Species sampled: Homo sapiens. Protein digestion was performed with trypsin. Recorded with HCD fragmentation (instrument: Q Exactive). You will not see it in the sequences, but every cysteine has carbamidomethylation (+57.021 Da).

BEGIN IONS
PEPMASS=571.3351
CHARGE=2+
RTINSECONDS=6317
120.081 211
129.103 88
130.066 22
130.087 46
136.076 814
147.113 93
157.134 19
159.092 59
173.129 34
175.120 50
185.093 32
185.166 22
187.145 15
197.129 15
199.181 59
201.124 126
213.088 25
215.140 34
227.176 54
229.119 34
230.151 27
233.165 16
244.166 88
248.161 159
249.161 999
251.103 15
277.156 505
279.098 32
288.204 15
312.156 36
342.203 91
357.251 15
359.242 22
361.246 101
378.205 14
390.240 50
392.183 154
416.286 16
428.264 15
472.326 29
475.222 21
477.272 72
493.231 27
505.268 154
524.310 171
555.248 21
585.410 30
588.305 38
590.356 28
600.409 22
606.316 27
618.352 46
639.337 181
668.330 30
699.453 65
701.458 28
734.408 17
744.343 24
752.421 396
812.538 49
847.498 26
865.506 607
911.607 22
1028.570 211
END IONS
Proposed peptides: {"IYILDYLTK": "90%"}
Share of listed intensity explained: 82%
Bonds covered: 8 of 8
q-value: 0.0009
From protein: CD109 antigen (CD109, Q6YHK3)
Taxon: Homo sapiens
Peptide ends: one end was not made by the enzyme
Marked peaks: 129.103 y1-H2O | 130.087 y1-NH3 | 136.076 imm. Y | 147.113 y1 | 187.145 int. LT-CO | 197.129 int. LT-H2O | 199.181 int. IL-CO | 201.124 int. LD-CO | 215.140 int. LT | 227.176 int. IL | 229.119 int. LD | 230.151 y2-H2O | 248.161 y2 | 249.161 a2 | 251.103 int. DY-CO | 277.156 b2 | 279.098 int. DY | 342.203 int. ILD | 361.246 y3 | 378.205 int. YLT | 390.240 b3 | 392.183 int. LDY | 493.231 int. DYLT | 505.268 int. YILD | 524.310 y4 | 590.356 a5 | 618.352 b5 | 639.337 y5 | 734.408 y6-H2O | 752.421 y6 | 847.498 y7-H2O | 865.506 y7 | 1028.570 y8